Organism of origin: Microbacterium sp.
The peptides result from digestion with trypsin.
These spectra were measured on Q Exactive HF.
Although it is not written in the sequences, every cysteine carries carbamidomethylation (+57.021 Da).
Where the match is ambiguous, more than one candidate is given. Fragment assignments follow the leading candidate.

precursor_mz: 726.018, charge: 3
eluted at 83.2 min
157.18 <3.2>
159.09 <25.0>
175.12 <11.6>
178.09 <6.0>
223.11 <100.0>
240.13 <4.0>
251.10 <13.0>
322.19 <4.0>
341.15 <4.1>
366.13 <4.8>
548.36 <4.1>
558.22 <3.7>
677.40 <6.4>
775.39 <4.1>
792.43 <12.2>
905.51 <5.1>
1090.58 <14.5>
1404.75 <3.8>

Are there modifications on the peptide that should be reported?
No modification to report.

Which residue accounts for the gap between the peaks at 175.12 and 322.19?
Gap of 147.07 observed, consistent with residue mass 147.07 for phenylalanine (F).

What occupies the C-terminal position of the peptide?
Arginine (R).

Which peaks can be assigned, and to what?
y1 175.12; y2 322.19; y4 548.36; y5 677.40; y6 792.43; y7 905.51; y9 1090.58; y12 1404.75; b2 251.10; b3 366.13; y6-17 775.39; a2 223.11; immonium W 159.09

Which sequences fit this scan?
#1 SYDGYWGEKGQIDEIIFR, near certain